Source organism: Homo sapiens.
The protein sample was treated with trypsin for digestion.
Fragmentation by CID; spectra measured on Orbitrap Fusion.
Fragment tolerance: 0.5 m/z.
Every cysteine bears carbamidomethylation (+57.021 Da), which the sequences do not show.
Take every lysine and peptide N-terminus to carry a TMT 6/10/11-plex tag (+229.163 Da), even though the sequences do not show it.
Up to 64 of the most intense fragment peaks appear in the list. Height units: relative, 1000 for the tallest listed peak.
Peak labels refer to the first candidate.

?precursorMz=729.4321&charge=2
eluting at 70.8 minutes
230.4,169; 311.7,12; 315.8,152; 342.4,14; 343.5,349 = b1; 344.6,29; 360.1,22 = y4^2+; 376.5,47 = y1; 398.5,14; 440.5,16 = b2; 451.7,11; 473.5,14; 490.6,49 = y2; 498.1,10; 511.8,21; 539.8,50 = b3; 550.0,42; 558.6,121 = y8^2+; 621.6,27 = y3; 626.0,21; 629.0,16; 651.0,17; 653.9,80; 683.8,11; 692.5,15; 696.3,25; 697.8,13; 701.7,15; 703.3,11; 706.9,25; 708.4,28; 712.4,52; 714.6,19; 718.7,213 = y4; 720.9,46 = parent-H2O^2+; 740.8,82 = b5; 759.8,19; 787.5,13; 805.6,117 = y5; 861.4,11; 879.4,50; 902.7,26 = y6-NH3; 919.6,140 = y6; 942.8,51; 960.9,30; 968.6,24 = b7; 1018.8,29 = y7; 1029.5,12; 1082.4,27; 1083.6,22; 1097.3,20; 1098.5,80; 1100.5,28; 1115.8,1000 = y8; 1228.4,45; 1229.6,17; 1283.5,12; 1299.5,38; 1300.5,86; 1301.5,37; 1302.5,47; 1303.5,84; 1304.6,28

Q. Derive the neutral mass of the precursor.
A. 1456.850 Da, the result of (m/z minus 1.00728) times 2.

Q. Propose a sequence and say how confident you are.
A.
* LPVNSPMNK (secure)